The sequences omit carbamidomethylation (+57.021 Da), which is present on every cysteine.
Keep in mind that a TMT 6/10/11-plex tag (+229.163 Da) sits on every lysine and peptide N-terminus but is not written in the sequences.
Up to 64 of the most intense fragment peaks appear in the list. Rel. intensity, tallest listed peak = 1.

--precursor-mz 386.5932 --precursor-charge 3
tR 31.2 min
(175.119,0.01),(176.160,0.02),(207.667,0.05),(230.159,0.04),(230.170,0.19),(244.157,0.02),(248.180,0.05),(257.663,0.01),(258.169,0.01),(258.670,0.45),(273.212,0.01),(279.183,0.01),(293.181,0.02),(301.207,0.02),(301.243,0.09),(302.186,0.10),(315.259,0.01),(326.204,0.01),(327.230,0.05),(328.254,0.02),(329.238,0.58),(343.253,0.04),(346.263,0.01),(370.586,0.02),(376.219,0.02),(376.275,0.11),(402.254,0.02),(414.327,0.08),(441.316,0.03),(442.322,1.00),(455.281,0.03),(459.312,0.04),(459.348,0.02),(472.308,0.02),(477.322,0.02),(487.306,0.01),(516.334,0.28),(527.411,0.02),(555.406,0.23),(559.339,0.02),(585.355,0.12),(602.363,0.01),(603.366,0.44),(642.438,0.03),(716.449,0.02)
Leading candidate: VILSGT(-18.01)K
Estimated probability: 90%
Could also be: none found
Chemical formula: C48[13C]8H98N10[15N]2O13
Monoisotopic mass: 1156.7585 Da
Error: -0.7 ppm
Bonds covered: 6 of 6
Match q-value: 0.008
Taxon: Oceanidesulfovibrio marinus
Observed mass: 1156.758 Da
Residues the ladder does not order: none
Peak assignments: y1 376.275; y2 459.312; y2^2 230.159; y3 516.334; y3^2 258.670; y4 603.366; y4^2 302.186; y5 716.449; b1 329.238; b2 442.322; b3 555.406; b4 642.438; y4-H2O 585.355; y4-H2O^2 293.181; a1 301.243; a2 414.327; a3 527.411; tag ion 230.170

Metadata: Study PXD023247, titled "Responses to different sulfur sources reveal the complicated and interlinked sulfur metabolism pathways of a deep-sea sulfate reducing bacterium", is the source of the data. Sample: Oceanidesulfovibrio marinus. Sample conditions: run type: fraction series; strain: CS1; material: cells. The proteins had been digested by trypsin. Instrument = Q Exactive Plus; fragmentation = HCD.